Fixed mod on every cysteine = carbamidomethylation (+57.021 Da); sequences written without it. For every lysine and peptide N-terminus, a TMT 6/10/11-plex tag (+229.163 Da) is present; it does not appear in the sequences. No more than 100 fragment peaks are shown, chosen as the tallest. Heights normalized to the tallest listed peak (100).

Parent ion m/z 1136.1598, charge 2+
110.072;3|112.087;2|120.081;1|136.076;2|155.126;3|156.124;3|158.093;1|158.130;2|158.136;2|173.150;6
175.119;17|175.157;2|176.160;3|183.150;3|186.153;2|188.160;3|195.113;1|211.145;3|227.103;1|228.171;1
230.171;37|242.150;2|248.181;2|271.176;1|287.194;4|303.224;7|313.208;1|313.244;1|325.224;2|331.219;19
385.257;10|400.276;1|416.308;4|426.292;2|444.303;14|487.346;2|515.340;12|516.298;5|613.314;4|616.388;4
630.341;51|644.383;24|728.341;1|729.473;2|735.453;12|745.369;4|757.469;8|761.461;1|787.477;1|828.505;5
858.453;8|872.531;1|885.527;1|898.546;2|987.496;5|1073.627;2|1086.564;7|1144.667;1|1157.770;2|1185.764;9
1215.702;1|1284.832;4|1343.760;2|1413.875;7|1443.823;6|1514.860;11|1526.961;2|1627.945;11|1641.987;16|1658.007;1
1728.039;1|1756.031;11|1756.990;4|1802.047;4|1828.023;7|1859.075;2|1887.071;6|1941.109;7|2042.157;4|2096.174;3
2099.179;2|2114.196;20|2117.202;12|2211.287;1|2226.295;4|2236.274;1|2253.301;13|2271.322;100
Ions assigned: immonium R-NH3 112.09; y(1)-NH3 158.09; y(1) 175.12; int(PL-CO) 183.15; int(PL) 211.15; tag ion 230.17; y(2)-NH3 271.18; a(1) 303.22; b(1) 331.22; y(3) 385.26; a(2) 416.31; b(2)-H2O 426.29; b(2) 444.30; a(3) 487.35; b(3) 515.34; y(4) 516.30; y(5)-NH3 613.31; a(4) 616.39; y(5) 630.34; b(4) 644.38; y(6)-NH3 728.34; a(5) 729.47; y(6) 745.37; b(5) 757.47; b(6) 828.51; y(7) 858.45; y(8) 987.50; y(9) 1086.56; a(7) 1157.77; b(7) 1185.76; b(8) 1284.83; b(9) 1413.88; y(10) 1443.82; y(11) 1514.86; b(10) 1526.96; y(12) 1627.95; b(11) 1641.99; a(12) 1728.04; b(12) 1756.03; y(13) 1756.99; y(14) 1828.02; a(13) 1859.08; b(13) 1887.07; y(15) 1941.11; precursor 2271.32
Putative peptide: TLAEIAKVELDNMPLR (99%)
Mods: only the fixed ones
Molecular formula: C95[13C]8H177N23[15N]2O29S
Explained intensity: 77%
Backbone bonds with an ion: 14 of 15
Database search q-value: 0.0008
Protein: Non-POU domain-containing octamer-binding protein (NONO, Q15233)
Position in protein: 120-135
Protein's organism: Homo sapiens

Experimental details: Sample species: Homo sapiens. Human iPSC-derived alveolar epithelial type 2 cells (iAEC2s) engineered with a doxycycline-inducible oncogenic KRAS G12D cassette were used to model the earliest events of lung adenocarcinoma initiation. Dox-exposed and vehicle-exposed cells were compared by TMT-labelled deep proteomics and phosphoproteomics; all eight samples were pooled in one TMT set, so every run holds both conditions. Experimental condition: strain: iPSC line with NKX2-1 GFP and SFTPC tdTomato reporters; material: iPSC-derived alveolar epithelial type 2 cells; genotype: doxycycline-inducible KRAS G12D in AAVS1; extract: whole proteome; tmt mix: doxycycline vs vehicle. The digesting enzyme was trypsin. Instrument = Q Exactive HF-X. Peaks come from MaxQuant's processed lists, in which most multiply charged fragments are given as 1+.